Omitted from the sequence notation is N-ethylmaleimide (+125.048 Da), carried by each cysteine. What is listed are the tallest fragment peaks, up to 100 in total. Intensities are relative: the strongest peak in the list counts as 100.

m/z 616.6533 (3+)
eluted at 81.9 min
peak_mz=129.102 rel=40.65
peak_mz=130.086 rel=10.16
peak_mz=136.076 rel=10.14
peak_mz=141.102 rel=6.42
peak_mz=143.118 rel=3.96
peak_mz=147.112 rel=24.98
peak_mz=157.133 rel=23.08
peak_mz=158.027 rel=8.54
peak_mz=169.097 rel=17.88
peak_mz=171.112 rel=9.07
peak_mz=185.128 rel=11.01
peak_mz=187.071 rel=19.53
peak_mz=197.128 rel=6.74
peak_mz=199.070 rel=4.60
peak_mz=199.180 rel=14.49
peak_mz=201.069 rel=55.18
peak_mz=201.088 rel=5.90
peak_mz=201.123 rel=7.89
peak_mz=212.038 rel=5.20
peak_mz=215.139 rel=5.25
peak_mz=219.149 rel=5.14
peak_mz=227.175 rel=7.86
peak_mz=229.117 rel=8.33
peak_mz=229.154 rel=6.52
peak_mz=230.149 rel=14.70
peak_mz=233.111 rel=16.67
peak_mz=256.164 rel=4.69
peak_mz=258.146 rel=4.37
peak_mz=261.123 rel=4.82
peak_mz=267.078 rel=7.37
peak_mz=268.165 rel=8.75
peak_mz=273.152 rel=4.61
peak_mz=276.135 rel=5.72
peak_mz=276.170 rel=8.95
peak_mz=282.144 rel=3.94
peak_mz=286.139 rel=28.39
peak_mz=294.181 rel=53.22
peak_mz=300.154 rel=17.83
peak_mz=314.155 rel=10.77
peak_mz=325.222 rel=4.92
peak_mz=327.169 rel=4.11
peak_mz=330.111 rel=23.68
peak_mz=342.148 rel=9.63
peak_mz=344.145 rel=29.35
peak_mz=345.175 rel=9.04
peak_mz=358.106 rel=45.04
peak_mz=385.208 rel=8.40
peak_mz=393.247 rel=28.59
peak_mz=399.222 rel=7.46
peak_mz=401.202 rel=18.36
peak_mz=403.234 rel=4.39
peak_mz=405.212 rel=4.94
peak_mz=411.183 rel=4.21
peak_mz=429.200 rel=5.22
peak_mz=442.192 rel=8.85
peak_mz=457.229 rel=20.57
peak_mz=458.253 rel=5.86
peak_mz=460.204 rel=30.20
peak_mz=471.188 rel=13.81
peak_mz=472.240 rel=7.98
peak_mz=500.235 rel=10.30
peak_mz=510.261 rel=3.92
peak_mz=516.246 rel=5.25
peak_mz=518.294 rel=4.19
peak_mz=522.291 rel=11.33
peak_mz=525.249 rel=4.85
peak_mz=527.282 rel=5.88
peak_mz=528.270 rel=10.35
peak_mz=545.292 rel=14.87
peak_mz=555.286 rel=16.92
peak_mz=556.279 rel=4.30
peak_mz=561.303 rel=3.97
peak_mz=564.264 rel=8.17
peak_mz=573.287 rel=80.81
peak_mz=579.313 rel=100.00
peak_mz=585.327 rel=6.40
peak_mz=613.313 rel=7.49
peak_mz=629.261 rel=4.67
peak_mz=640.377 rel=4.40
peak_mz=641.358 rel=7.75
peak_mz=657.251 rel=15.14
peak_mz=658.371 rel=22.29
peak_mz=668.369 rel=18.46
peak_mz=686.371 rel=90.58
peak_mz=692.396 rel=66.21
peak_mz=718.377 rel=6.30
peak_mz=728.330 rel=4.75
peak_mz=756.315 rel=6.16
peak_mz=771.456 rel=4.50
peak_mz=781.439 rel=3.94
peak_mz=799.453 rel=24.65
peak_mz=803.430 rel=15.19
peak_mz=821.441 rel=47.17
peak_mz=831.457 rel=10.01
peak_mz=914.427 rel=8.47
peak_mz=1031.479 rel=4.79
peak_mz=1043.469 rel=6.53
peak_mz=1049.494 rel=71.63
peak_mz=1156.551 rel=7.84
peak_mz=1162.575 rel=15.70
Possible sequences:
1) TKDDIIICEIGEVFK (almost certain, 99%)
Mods: only the fixed ones; Chemical formula: C83H134N18O27S; Calculated mass: 1846.9387 Da; Matched intensity: 71%; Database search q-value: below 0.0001; Protein match: Sorting and assembly machinery component 50 homolog (Samm50, Q6AXV4); Protein positions: 58-72; Residues the ladder does not order: T1-K2
Fragment matches: 147.112 is y1, 294.181 is y2, 393.247 is y3, 197.128 is y3 2+, 522.291 is y4, 579.313 is y5, 692.396 is y6, 821.441 is y7, 1049.494 is y8, 525.249 is y8 2+, 1162.575 is y9, 230.149 is b2, 345.175 is b3, 460.204 is b4, 573.287 is b5, 686.371 is b6, 799.453 is b7, 1156.551 is b9, 129.102 is y1-H2O, 130.086 is y1-NH3, 276.170 is y2-H2O, 561.303 is y5-H2O, 803.430 is y7-H2O, 1031.479 is y8-H2O, 516.246 is y8-H2O 2+, 327.169 is b3-H2O, 442.192 is b4-H2O, 781.439 is b7-H2O, 545.292 is a5, 658.371 is a6, 771.456 is a7, 143.118 is internal IG-CO, 171.112 is internal IG, 187.071 is internal GE, 199.180 is internal II-CO, 201.123 is internal DI-CO, 227.175 is internal II, 229.117 is internal DI, 282.144 is internal EIG-H2O, 286.139 is internal GEV, 300.154 is internal EIG, 330.111 is internal CE-CO, 342.148 is internal IC, 344.145 is internal DDI, 358.106 is internal CE, 399.222 is internal IGEV, 429.200 is internal EIGE, 457.229 is internal DDII, 471.188 is internal ICE, 472.240 is internal KDDI

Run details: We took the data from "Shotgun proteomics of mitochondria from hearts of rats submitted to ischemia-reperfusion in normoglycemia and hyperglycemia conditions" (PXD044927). Sample: Rattus norvegicus. Sample details: material: cardiac mitochondria; treatment: ex vivo ischemia-reperfusion; medium: hyperglycemic Krebs-Henseleit buffer. Protein cleavage by trypsin. The instrument used was Q Exactive HF.